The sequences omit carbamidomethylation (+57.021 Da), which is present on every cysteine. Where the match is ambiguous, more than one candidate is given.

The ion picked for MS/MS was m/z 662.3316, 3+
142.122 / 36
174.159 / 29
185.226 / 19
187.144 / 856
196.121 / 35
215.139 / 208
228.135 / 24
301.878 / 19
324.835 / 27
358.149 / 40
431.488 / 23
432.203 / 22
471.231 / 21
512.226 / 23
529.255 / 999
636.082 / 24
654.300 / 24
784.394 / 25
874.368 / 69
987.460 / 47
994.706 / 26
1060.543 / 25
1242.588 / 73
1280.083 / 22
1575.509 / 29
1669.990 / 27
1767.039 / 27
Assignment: TIEALGYHLITEDPPCR
Probability: 90%
Modifications: only the fixed ones | Matched intensity: 82%
Identified fragments: y_3 432.203 | y_4 529.255 | y_7 874.368 | y_8 987.460 | b_2 215.139 | y_4-17 512.226 | a_2 187.144 | internal GYH 358.149 | internal LGYH 471.231

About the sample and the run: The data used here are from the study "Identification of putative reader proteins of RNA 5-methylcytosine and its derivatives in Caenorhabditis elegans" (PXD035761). Material from Caenorhabditis elegans was analysed. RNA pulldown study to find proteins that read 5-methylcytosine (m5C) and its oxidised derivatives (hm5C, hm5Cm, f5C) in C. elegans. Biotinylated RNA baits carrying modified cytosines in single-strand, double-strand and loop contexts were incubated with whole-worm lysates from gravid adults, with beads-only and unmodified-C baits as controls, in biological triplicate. The digestion used trypsin. Analysis was carried out on Q Exactive. Processing: isotope clusters collapsed and converted to charge 1; other peaks left as measured.